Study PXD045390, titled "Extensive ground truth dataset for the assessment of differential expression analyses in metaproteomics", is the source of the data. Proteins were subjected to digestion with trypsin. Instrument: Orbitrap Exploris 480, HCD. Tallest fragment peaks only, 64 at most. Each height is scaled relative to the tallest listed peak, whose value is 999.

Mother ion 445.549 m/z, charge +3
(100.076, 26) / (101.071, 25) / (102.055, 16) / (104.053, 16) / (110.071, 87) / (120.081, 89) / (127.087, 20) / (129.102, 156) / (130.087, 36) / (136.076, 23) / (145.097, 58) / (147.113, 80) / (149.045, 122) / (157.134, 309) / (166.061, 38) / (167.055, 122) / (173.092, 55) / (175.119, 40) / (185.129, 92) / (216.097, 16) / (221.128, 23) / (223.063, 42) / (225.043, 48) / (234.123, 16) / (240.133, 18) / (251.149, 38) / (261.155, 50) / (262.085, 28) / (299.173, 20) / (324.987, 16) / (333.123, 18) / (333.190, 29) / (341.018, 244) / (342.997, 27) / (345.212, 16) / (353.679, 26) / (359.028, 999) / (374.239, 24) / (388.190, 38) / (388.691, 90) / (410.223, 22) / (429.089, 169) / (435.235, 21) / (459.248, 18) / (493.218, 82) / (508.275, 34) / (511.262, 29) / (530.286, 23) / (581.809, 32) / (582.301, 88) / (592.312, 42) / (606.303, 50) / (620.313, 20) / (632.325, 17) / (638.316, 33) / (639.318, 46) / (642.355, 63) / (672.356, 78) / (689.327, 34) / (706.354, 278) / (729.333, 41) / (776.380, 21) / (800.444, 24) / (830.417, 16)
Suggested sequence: AARPDAM(ox)IC(cam)TGR, high
Mods: oxidation on M7 and carbamidomethylation on C9
Formula: C52H91N19O18S2
Calculated mass: 1333.6231 Da
Matched intensity: 8%
Measured neutral mass: 1333.625 Da
Peak annotations: 104.053 = imm M, 175.119 = y1, 333.190 = y3, 493.218 = y4, 511.262 = b5, 582.301 = b6, 606.303 = y5, 729.333 = b7
Likely co-fragmented peptide: ALNM(ox)AINK/2 at m/z 445.74, with 147.113 = y1, 185.129 = b2, 261.155 = y2, 299.173 = b3, 374.239 = y3, 592.312 = y5, 706.354 = y6